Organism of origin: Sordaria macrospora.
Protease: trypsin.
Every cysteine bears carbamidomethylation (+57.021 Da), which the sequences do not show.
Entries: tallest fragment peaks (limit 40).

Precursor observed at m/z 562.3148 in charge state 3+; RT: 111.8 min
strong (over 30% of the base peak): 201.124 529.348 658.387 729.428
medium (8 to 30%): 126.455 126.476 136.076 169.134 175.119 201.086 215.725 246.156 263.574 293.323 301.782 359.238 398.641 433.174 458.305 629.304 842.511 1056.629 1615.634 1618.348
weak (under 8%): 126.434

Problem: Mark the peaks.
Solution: 175.12 is y1+; 201.09 is int AE; 201.12 is a2+; 246.16 is y2+; 359.24 is y3+; 433.17 is b4+; 458.31 is y4+; 529.35 is y5+; 629.30 is b6+; 658.39 is y6+; 729.43 is y7+; 842.51 is y8+; 1056.63 is y10+

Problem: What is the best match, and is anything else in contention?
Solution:
1) DLGM(+15.99)PVTLIAEAVLAR | 0.99

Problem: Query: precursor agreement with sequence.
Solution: theoretical_mz=562.3149; error=-0.2 ppm.

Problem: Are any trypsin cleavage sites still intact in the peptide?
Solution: Count: 0.